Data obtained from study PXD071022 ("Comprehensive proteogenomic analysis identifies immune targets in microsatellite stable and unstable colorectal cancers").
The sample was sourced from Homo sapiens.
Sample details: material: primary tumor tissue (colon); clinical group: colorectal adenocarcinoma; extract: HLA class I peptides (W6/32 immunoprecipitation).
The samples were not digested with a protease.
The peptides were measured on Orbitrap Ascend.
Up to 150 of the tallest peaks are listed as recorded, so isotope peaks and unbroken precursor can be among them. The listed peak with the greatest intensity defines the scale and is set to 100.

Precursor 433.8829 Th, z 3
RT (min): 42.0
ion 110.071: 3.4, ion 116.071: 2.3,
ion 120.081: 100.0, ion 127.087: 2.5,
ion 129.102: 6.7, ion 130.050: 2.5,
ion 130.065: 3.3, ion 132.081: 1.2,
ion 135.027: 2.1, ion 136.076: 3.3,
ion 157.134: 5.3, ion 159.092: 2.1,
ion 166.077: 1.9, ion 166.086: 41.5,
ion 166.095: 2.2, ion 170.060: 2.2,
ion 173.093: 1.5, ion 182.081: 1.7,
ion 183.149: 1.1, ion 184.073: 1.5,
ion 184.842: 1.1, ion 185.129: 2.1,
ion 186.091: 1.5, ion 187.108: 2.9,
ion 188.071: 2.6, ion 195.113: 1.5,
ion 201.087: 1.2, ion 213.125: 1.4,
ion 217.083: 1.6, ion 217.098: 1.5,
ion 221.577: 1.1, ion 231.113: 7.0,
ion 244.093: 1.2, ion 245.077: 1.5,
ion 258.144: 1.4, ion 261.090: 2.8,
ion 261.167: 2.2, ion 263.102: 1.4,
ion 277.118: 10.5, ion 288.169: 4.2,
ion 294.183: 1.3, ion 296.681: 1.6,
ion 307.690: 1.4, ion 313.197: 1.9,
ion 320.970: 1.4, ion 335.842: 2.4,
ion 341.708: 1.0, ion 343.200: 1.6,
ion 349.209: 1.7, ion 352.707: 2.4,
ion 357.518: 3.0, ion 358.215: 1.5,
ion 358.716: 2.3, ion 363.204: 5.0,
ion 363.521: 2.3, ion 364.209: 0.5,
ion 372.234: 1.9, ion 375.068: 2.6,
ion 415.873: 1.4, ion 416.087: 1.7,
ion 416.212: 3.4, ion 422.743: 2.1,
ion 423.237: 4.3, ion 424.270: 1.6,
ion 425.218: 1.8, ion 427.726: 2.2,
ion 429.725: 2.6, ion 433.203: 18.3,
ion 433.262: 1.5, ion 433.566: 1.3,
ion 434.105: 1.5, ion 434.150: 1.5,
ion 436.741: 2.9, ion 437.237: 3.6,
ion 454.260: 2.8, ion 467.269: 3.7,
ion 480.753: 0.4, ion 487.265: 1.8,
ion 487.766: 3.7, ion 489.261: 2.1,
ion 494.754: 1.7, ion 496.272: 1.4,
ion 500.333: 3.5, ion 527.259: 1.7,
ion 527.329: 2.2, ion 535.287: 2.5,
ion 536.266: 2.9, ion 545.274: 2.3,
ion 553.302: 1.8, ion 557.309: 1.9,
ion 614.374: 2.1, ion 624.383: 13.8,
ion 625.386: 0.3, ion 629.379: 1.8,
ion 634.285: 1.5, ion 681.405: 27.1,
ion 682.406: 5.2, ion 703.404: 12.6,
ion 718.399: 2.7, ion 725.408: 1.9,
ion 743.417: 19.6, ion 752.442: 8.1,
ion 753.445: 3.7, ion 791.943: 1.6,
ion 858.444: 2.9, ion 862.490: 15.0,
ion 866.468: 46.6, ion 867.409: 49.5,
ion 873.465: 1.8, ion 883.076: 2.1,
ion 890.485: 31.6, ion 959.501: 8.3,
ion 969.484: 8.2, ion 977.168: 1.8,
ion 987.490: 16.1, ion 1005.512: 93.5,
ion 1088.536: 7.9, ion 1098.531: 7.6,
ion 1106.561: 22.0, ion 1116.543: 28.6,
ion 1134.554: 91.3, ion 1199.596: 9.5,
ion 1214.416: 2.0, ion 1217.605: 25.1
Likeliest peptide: RSKKGGEFDEF (near certain)
Modified residues: none | Elemental formula: C57H86N16O19 | Error: +1.0 ppm | Bond coverage: 7 of 10 | Stretches of unproven order: R1-K3
What each peak is: 166.086 y1 +F, 372.234 b3 +RSK, 500.333 b4 +K, 614.374 b6 +GG, 307.690 b6++, 743.417 b7 +E, 890.485 b8 +F, 1005.512 b9 +D, 1134.554 b10 +E, 277.118 y2-H2O, 725.408 b7-H2O, 363.204 b7-H2O++, 873.465 b8-NH3, 436.741 b8-H2O++, 437.237 b8-NH3++, 1116.543 b10-H2O, 862.490 a8, 1106.561 a10, 217.083 int(DE-CO), 244.093 int(GGE), 245.077 int(DE), 263.102 int(FD), 120.081 imm(F)
Looks chimeric with: LAGPLRPAA (2+), giving 185.129 b2, 258.144 y3, 527.329 y5, 624.383 y6, 681.405 y7, 752.442 y8